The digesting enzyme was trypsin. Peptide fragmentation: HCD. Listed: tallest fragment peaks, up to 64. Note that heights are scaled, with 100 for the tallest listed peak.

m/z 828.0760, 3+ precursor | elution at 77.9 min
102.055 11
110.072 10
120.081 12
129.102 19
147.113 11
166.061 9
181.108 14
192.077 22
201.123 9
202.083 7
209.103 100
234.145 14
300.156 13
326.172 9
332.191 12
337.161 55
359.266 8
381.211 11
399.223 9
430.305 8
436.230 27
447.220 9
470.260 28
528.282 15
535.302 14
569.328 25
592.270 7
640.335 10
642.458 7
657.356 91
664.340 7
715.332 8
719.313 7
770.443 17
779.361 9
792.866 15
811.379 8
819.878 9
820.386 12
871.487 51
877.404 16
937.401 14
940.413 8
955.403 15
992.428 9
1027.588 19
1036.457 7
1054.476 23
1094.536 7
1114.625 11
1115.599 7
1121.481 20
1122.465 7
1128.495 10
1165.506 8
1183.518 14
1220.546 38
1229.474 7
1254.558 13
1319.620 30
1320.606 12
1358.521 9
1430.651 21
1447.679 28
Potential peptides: {"EESINHSSAVEANSGVTLPLDANK": "very high"}
Modified residues: none
Chemical formula: C103H168N30O41
Intensity explained: 37%
Bond coverage: 12 of 23
Measured neutral mass: 2481.206 Da
Identified fragments: y1 at 147.113; y3 at 332.191; y4 at 447.220; y6 at 657.356; y7 at 770.443; y8 at 871.487; y10 at 1027.588; y11 at 1114.625; b9 at 955.403; b10 at 1054.476; b11 at 1183.518; b11++ at 592.270; b12 at 1254.558; y1-H2O at 129.102; y6-NH3 at 640.335; b9-H2O at 937.401; b10-H2O at 1036.457; b11-H2O at 1165.506; b14-H2O++ at 719.313; a1 at 102.055; int(AVE) at 300.156; int(PLD) at 326.172; imm(H) at 110.072
Likely co-fragmented peptide: AHQVVEDGYEFFSK (2+, m/z 828.39): b2 at 209.103; y2 at 234.145; b3 at 337.161; y3 at 381.211; b4 at 436.230; y4 at 528.282; b5 at 535.302; b6 at 664.340; y6 at 820.386; y7 at 877.404; y8 at 992.428; y9 at 1121.481; b10 at 1128.495; y10 at 1220.546; y11 at 1319.620; y12 at 1447.679